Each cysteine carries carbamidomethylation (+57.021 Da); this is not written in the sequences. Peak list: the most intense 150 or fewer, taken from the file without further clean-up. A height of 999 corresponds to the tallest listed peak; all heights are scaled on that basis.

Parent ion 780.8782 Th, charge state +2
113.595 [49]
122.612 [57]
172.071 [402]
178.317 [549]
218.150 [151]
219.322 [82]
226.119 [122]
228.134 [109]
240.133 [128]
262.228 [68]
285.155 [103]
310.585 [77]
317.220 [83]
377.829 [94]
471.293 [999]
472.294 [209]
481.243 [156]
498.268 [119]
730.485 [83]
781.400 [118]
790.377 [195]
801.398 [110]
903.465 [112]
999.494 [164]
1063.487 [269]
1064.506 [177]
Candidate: GNINVCLM[+15.9949]GDPGVAK - confident, 99%
Calculated monoisotopic mass: 1559.7436 Da
Precursor error: -1.1 ppm
Matched intensity: 64%
Bonds covered: 8 of 14
Protein: DNA replication licensing factor mcm7-B (mcm7-b, Q7ZXB1)
Location: 372-386
Precursor neutral mass: 1559.742 Da
Peaks accounted for:
- 471.293: y5
- 172.071: b2
- 1063.487: y10
- 472.294: y5 13C
- 790.377: y8
- 999.494: y10-64
- 481.243: b5-17
- 218.150: y2
- 498.268: b5
- 903.465: y9
- 228.134: int NI
- 285.155: b3
- 317.220: y3

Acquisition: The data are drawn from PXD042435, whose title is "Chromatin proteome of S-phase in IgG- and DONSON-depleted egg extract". In terms of species, the sample is from Xenopus laevis. Replicating chromatin from Xenopus laevis egg extract was isolated in mid S-phase to test the role of DONSON in DNA replication. Extract was immunodepleted with control IgG or DONSON antibodies, and the chromatin proteome was analysed by mass spectrometry after gel fractionation. Sample conditions: material: egg extract replicating chromatin; fraction: band 07. Digestion: trypsin. Run on Orbitrap Fusion Lumos.